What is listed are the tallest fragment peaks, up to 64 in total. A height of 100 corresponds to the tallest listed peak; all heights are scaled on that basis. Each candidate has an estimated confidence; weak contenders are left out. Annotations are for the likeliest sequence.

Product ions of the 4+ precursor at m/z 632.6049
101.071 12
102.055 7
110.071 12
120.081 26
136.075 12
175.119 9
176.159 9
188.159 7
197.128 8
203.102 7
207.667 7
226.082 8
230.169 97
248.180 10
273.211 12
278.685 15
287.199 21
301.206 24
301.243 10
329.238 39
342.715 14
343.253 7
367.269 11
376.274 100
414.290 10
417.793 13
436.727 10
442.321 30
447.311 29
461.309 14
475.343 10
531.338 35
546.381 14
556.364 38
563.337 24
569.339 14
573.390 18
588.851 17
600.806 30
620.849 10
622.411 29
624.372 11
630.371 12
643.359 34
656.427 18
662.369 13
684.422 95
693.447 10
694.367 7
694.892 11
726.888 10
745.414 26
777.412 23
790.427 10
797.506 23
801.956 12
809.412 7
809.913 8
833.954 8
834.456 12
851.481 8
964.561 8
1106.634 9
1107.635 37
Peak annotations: y1 +K(+229.16) = 376.27, y2 2+ +K(+229.16) = 367.27, y3 2+ +T = 417.79, y4 2+ +S = 461.31, y6 2+ +GM(+15.99) = 563.34, y7 2+ +D = 620.85, y8 2+ +M(+15.99) = 694.37, y10 2+ +TE = 809.41, b1 +(+229.16)-V = 329.24, b2 +I = 442.32, b3 +N = 556.36, b4 +Q = 684.42, b5 +I = 797.51, y6-CH4SO 2+ = 531.34, y7-CH4SO 2+ = 588.85, y8-CH4SO 2+ = 662.37, y10-CH4SO 2+ = 777.41, a1 = 301.24, a4 = 656.43, Q immonium = 101.07, E immonium = 102.06, whole tag = 230.17, y10 2+ 13C = 809.91
Possible peptides:
1. (+229.16)-VINQILTEM(+15.99)DGM(+15.99)STK(+229.16)K(+229.16) - confident
Modified residues: a TMT 6/10/11-plex tag on the N-terminus, oxidation on M9, oxidation on M12, a TMT 6/10/11-plex tag on K15 and a TMT 6/10/11-plex tag on K16 | Formula: C100[13C]12H194N23[15N]3O34S2 | Calculated monoisotopic mass: 2526.4006 Da | Mass error: -4.0 ppm | Bond coverage: 13 of 15 | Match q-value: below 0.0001 | Source protein: Transitional endoplasmic reticulum ATPase (Vcp, Q01853) | Protein positions: 600-615 | Measured neutral mass: 2526.390 Da | Residues the ladder does not order: T7-E8, G11-M12

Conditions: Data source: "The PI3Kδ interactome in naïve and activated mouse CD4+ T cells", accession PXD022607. This sample is of Mus musculus origin. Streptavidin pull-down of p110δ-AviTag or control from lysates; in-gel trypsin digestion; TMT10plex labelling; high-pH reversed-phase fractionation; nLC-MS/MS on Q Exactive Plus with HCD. Digestion of the proteins employed trypsin. Fragmentation by HCD; spectra measured on Q Exactive Plus.